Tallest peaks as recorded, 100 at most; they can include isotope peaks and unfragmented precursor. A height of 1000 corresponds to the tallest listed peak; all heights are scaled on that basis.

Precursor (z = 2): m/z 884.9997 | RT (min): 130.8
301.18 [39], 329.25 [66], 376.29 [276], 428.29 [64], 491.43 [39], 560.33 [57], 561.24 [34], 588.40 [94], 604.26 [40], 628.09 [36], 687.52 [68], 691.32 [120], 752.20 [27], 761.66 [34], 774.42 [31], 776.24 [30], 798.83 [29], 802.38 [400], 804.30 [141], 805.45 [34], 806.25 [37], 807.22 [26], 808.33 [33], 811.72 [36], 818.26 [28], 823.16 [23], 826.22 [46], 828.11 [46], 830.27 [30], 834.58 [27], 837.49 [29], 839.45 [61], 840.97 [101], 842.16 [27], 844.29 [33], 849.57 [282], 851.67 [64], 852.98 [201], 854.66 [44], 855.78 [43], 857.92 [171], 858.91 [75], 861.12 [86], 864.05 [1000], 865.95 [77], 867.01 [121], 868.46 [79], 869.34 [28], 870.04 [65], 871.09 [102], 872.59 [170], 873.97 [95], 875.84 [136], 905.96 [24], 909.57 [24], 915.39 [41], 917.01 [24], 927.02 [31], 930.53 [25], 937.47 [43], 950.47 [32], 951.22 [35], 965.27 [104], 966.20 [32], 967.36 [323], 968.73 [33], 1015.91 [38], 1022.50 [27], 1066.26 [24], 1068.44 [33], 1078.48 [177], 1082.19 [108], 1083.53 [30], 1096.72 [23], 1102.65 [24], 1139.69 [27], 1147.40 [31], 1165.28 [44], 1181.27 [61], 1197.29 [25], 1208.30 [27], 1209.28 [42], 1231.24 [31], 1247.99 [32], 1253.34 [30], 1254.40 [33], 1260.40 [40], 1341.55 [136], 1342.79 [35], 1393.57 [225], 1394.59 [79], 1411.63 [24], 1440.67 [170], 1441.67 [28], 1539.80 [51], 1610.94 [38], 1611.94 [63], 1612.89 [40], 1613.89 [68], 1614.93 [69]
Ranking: {"[TMT6plex]-VVC[Carbamidomethyl]VDYISLDK[TMT6plex]": "99%"}
Modified residues: a TMT 6/10/11-plex tag on the N-terminus, carbamidomethylation on C3 and a TMT 6/10/11-plex tag on K11 | Formula: C74[13C]8H135N15[15N]2O23S | Monoisotopic mass: 1767.9847 Da | Intensity explained: 37% | Bond coverage: 9 of 10 | Protein match: AT-rich interactive domain-containing protein 4B (ARID4B, Q4LE39) | Position in protein: 176-186 | Measured neutral mass: 1767.985 Da | Residues whose order the peaks leave open: L9-D10
What each peak is:
y1	376.29
y3	604.26
y4	691.32
y5	804.30
y6	967.36
y7	1082.19
y9	1341.55
y10	1440.67
b1	329.25
b2	428.29
b3	588.40
b5	802.38
b6	965.27
b7	1078.48
b10	1393.57
y6-NH3	950.47
b8-H2O	1147.40
a1	301.18
a3	560.33
prec-H2O^2	875.84
y5 iso1	805.45
b6 iso1	966.20
b10 iso1	1394.59
y10 iso1	1441.67

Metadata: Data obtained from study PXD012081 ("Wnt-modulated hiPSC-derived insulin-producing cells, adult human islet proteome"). Organism of origin: Homo sapiens. Proteolysis was carried out with trypsin. How were the spectra acquired? On Orbitrap Fusion, using CID. Fragment masses are of low resolution, good to about 0.5 m/z.